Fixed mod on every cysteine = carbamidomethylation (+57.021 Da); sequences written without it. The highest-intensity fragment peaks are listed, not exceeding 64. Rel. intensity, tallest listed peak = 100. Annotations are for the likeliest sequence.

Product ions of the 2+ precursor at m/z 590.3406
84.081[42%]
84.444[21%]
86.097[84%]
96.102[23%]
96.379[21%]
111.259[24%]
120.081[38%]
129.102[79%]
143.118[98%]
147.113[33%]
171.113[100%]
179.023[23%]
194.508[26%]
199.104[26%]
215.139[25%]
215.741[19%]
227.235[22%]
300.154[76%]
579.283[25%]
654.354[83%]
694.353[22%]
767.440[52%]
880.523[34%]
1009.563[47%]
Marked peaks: 147.113: y_1 +K, 654.354: y_5, 767.440: y_6 +L, 880.523: y_7 +L, 1009.563: y_8 +E, 171.113: b_2 +AV, 300.154: b_3 +E, 129.102: y_1-H2O, 143.118: a_2, 84.081: K-NH3 immonium, 86.097: L/I immonium
Matches:
1. AVELLSTYRK | 0.99
Chemical formula: C53H90N14O16 | Precursor error: +0.6 ppm | Share of listed intensity explained: 70% | Backbone bonds with an ion: 5 of 9 | Observed mass: 1178.667 Da | Order not fixed by the main ion series: A1-V2, S6-R9

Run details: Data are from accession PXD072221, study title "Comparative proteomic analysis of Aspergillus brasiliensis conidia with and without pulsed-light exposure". Taxon: Aspergillus brasiliensis CBS 101740. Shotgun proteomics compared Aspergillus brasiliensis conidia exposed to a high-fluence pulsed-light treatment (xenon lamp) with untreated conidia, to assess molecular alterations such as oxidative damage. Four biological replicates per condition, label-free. Experimental condition: strain: CBS 101740; material: conidia; treatment: pulsed light; dose: 1.24 J/cm2. For digestion, trypsin was used. The instrument was Q Exactive HF.